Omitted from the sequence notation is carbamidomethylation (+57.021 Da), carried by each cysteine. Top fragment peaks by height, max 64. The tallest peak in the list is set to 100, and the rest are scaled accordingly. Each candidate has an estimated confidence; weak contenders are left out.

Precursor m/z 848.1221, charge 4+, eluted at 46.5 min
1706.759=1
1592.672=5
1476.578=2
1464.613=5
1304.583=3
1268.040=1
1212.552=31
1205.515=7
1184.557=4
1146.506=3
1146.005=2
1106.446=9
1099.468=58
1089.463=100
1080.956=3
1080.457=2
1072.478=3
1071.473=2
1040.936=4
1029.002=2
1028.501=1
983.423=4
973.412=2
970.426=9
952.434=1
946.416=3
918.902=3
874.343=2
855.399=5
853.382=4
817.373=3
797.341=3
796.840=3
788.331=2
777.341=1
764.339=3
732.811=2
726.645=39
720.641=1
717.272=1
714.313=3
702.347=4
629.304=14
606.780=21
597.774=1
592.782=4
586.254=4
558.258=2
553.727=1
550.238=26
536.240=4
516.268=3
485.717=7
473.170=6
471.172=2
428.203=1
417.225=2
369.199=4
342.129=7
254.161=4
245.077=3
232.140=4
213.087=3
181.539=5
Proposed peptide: RPYPDPEDEIPDEMIQCVVCEDWFHGR
Probability correct: 99%
Other possibilities: none close
Monoisotopic mass: 3388.4587 Da
Precursor error: +0.2 ppm
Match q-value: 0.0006
From protein: Putative E3 ubiquitin-protein ligase UBR7 (UBR7, Q8N806)
Protein's organism: Homo sapiens
Measured neutral mass: 3388.459 Da
Stretches of unproven order: R1-P2, P4-D5, P6-E7, G26-R27
Peaks accounted for:
y17++: 1089.463
b9: 1099.468
y17+++: 726.645
b10: 1212.552
b9++: 550.238
b10++: 606.780
b5: 629.304
b8: 970.426
y8: 1106.446
int DPE: 342.129
y9: 1205.515
b8++: 485.717
int PDEM: 473.170
b7: 855.399
y11: 1464.613
y12: 1592.672
y5: 702.347
b2: 254.161
y13++: 853.382
a10: 1184.557
y15++: 983.423
int PDEMI: 586.254
y2: 232.140
y16++: 1040.936
y3: 369.199
y17-NH3++: 1080.956
int ED: 245.077
y12++ M+1: 797.341
y18++ M+1: 1146.506
y14++: 918.902
y4: 516.268
int PD: 213.087
y7: 946.416
y12++: 796.840
y10: 1304.583
y18+++: 764.339
y6: 817.373
int PDEMIQ: 714.313
y11++: 732.811
b3: 417.225
y12-NH3++: 788.331
int PEDE: 471.172
a9: 1071.473
y18++: 1146.005
y17-H2O++: 1080.457
y8++: 553.727
y20++: 1268.040
b7++: 428.203
b10-H2O++: 597.774
b13++: 777.341

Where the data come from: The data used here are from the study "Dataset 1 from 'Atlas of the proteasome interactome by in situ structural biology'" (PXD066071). Species: Homo sapiens. The sample: treatment: in situ SDA crosslinking with UV; fraction: SEC fraction 6. The proteins were cleaved with trypsin. Data acquired on Orbitrap Eclipse.